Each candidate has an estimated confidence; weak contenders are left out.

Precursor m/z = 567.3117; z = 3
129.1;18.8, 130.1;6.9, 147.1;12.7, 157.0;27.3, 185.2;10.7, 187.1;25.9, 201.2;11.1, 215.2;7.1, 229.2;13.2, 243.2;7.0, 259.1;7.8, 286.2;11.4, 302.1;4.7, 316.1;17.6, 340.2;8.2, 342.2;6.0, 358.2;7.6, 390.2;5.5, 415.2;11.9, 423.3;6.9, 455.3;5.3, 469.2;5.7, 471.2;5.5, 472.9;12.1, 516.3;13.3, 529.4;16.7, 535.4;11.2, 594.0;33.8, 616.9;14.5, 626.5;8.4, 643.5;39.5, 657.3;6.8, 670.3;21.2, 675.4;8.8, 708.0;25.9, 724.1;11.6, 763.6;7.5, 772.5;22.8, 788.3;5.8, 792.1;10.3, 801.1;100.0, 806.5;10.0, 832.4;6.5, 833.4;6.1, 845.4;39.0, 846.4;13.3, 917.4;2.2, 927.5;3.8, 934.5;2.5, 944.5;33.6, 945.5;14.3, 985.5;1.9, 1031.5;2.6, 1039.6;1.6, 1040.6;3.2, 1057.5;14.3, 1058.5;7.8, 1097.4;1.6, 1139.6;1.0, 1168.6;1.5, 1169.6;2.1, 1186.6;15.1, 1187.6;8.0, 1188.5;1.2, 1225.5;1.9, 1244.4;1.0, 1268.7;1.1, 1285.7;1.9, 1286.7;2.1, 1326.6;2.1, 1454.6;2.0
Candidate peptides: unknown

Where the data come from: The digestion used trypsin. Recorded with HCD fragmentation (instrument: Orbitrap Fusion). MS2 resolution: low (0.5 m/z tolerance).